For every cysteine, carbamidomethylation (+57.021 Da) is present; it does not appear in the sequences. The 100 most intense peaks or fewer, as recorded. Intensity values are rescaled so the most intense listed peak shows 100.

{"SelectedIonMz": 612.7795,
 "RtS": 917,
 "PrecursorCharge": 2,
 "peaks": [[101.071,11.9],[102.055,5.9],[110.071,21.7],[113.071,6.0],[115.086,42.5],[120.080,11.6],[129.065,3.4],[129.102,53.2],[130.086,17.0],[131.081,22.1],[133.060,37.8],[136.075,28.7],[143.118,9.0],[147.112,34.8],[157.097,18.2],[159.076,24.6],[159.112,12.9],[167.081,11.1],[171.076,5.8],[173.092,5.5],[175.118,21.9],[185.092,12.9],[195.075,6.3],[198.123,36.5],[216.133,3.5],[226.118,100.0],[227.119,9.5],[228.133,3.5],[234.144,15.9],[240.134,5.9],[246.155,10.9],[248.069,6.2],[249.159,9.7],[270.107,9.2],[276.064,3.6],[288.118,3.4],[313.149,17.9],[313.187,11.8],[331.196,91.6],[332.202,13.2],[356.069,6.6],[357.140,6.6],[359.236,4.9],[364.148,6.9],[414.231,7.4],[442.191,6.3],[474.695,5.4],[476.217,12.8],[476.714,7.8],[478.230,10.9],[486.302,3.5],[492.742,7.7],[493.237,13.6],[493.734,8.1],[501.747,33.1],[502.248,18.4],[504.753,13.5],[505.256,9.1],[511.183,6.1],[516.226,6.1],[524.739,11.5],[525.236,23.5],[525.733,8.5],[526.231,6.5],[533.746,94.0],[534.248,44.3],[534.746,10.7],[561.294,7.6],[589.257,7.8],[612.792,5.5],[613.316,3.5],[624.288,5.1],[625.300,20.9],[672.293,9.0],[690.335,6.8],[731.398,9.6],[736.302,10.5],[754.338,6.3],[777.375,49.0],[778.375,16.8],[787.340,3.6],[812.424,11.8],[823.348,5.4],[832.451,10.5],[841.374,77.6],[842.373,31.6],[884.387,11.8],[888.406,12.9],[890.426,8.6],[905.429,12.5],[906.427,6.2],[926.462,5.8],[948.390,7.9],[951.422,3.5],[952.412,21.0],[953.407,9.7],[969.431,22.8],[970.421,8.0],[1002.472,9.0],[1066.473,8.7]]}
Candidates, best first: {"ASPQSEFM[Oxidation]PSK": 0.99}
Mods: oxidation on M8
Chemical formula: C52H81N13O19S
Calculated mass: 1223.5492 Da
Explained intensity: 57%
From protein: Anillin (ANLN, Q9NQW6)
Position in protein: 791-801
Fragment assignments:
101.071,Imm-Q
102.055,Imm-E
120.080,Imm-F
129.102,y1-H2O
130.086,y1-NH3
131.081,a2
147.112,y1
159.076,b2
216.133,y2-H2O
228.133,a3
234.144,y2
313.149,internal SPQ
313.187,y3-H2O
331.196,y3
332.202,y3 M+1
364.148,internal SEF
414.231,y4-CH4SO
442.191,internal PQSE
476.217,y8-H2O^2
478.230,y4
501.747,y9-CH4SO^2
502.248,y9-CH4SO^2 M+1
511.183,internal SEFM[Oxidation]
524.739,y9-H2O^2
525.236,y9-NH3^2
525.733,y9-NH3^2 M+1
526.231,y9-NH3^2 M+2
533.746,y9^2
534.248,y9^2 M+1
534.746,y9^2 M+2
589.257,internal PQSEF
625.300,y5
754.338,y6
777.375,y7-CH4SO
778.375,y7-CH4SO M+1
841.374,y7
842.373,y7 M+1
905.429,y8-CH4SO
906.427,y8-CH4SO M+1
951.422,y8-H2O
952.412,y8-NH3
953.407,y8-NH3 M+1
969.431,y8

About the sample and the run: The sample was prepared from Homo sapiens. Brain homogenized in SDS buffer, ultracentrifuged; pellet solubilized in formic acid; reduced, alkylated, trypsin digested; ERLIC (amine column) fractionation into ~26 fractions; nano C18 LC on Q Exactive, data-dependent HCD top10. The proteins were cleaved with trypsin. The peptide ions were fragmented by HCD.